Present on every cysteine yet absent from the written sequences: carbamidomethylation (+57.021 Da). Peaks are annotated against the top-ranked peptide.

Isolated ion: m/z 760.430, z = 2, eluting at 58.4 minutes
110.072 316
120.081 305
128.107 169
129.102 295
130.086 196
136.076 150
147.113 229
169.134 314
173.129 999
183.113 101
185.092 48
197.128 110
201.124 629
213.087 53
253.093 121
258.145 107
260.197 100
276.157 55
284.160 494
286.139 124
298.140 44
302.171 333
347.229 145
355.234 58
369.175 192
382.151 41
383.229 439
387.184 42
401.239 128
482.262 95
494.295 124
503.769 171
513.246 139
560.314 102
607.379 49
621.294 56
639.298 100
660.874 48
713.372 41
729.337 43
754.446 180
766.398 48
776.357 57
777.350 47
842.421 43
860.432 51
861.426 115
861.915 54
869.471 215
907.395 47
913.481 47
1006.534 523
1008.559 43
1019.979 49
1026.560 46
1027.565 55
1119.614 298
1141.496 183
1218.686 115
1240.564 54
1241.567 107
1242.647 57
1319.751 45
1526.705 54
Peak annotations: 147.113 y1 +K; 260.197 y2 +L; 347.229 y3 +S; 494.295 y4 +F; 607.379 y5 +L; 754.446 y6 +F; 869.471 y7 +D; 1006.534 y8 +H; 503.769 y8^2+; 1119.614 y9 +I; 560.314 y9^2+; 1218.686 y10 +V; 1319.751 y11 +T; 201.124 b2 +SL; 302.171 b3 +T; 401.239 b4 +V; 766.398 b7 +IHD; 913.481 b8 +F; 1026.560 b9 +L; 129.102 y1-H2O; 130.086 y1-NH3; 183.113 b2-H2O; 284.160 b3-H2O; 383.229 b4-H2O; 1008.559 b9-H2O; 1242.647 b11-H2O; 173.129 a2; 253.093 internal HD; 513.246 internal IHDF; 110.072 immonium H; 120.081 immonium F; 1027.565 b9 iso1
Leading candidate: SLTVIHDFLFSLK (confidence 0.99)
Calculated mass: 1518.8446 Da | Intensity explained: 72% | Bond coverage: 11 of 12

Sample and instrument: The sample was prepared from Homo sapiens. The peptide ions were fragmented by HCD.